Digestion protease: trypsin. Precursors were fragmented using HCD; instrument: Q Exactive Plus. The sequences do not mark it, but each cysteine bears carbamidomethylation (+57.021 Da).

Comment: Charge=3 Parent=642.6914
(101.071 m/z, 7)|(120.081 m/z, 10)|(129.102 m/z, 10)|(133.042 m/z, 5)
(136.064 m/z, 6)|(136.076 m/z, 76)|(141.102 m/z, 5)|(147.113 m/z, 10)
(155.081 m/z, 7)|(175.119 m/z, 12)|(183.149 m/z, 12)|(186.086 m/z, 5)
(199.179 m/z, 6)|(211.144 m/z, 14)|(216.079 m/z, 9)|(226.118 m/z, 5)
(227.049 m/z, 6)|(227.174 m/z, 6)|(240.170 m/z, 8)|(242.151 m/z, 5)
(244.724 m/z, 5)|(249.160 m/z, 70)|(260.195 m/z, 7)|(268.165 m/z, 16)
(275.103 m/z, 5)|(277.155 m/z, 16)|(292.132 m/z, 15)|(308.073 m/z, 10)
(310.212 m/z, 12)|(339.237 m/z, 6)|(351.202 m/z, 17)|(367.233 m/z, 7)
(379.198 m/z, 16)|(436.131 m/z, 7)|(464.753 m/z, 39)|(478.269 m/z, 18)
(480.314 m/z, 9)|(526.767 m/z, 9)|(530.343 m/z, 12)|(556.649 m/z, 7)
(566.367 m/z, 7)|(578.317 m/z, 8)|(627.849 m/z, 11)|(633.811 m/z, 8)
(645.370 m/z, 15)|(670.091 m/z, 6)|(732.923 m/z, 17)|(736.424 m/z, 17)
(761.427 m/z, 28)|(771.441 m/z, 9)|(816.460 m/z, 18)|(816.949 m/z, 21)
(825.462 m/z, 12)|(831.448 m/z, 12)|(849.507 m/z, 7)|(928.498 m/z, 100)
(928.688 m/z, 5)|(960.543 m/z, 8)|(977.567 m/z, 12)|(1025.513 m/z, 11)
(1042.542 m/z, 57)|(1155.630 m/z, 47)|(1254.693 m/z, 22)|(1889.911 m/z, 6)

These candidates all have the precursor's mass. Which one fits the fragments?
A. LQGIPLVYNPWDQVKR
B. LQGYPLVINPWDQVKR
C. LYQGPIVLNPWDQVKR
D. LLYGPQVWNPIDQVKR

C, that is, LYQGPIVLNPWDQVKR.

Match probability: 0.99
Peak labels:
101.07,imm(Q)
136.08,imm(Y)
155.08,internal GP
175.12,y1
183.15,internal PI-CO
186.09,internal QG
211.14,internal PI
249.16,a2
268.17,internal GPI
277.16,b2
292.13,internal YQ
310.21,internal PIV
367.23,internal GPIV
464.75,y7^2
530.34,y4
578.32,y9^2
627.85,y10^2
645.37,y5
732.92,y12^2
761.43,y13^2
771.44,b7
816.46,y14-H2O^2
816.95,y14-NH3^2
825.46,y14^2
831.45,y6
928.50,y7
1025.51,y8-NH3
1042.54,y8
1155.63,y9
1254.69,y10